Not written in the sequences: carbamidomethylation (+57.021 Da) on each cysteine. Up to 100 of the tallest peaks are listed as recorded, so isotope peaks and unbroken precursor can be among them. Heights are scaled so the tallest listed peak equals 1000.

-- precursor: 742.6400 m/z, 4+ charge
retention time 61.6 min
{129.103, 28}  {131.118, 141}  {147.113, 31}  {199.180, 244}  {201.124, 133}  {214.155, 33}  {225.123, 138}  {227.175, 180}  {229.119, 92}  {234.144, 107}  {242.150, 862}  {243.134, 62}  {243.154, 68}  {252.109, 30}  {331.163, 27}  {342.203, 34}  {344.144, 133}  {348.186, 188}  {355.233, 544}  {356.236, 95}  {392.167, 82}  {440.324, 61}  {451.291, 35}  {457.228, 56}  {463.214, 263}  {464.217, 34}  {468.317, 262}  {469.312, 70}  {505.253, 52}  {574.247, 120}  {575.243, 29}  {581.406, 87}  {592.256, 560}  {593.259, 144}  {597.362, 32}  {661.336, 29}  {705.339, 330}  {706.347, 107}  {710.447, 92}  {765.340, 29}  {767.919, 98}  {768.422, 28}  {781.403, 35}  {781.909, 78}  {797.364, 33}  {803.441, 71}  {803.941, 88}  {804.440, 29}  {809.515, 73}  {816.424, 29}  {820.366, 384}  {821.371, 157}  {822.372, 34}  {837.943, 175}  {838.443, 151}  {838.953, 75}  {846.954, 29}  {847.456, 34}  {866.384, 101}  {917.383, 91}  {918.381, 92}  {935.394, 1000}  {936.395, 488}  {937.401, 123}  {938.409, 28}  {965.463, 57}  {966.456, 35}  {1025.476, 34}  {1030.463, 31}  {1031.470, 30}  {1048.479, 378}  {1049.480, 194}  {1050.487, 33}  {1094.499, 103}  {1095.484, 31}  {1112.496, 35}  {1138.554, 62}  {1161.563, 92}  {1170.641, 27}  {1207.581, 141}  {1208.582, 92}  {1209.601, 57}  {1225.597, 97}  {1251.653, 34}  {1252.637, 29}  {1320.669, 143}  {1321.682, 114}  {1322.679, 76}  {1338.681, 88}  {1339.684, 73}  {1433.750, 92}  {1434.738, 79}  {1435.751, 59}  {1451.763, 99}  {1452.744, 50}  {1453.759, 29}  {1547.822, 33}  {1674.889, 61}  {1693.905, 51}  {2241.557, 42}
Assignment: LQIIIEVTEMLHNASLLIDDIEDNSK at M+1
Reliability: fairly confident
Modifications: none | Formula: C129H216N32O45S | Protein: Geranylgeranyl pyrophosphate synthase (GGPS1, O95749) | Protein positions: 46-71 | Species: Homo sapiens | Precursor neutral mass: 2966.531 Da (M+1 peak)
Peak labels: 129.10: y1-H2O | 147.11: y1 | 199.18: int(II-CO) | 201.12: int(VT) | 214.16: a2 | 225.12: b2-NH3 | 227.18: int(II) | 229.12: int(EV) | 234.14: y2 | 242.15: b2 | 243.13: int(IE) | 243.15: b2 13C | 252.11: int(HN) | 331.16: y3-NH3 | 342.20: int(IEV) | 344.14: int(IDD) | 348.19: y3 | 355.23: b3 | 356.24: b3 13C | 440.32: a4 | 451.29: b4-NH3 | 457.23: int(LIDD) | 463.21: y4 | 464.22: y4 13C | 468.32: b4 | 574.25: y5-H2O | 581.41: b5 | 592.26: y5 | 593.26: y5 13C | 705.34: y6 | 706.35: y6 13C | 710.45: b6 | 767.92: b13++ | 768.42: b13++ 13C | 803.44: b14++ | 803.94: b14++ 13C | 804.44: b14++ 13C2 | 809.52: b7 | 820.37: y7 | 821.37: y7 13C | 822.37: y7 13C2 | 837.94: b15-H2O++ | 838.44: b15-H2O++ 13C | 846.95: b15++ | 847.46: b15++ 13C | 917.38: y8-H2O | 918.38: y8-H2O 13C | 935.39: y8 | 936.40: y8 13C | 937.40: y8 13C2 | 938.41: y8 13C3 | 1030.46: y9-H2O | 1031.47: y9-H2O 13C | 1048.48: y9 | 1049.48: y9 13C | 1050.49: y9 13C2 | 1161.56: y10 | 1170.64: b10 | 1674.89: b15-H2O

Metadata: Sample source (organism): Homo sapiens. Peptides were produced with trypsin as the protease. Fragmentation: HCD.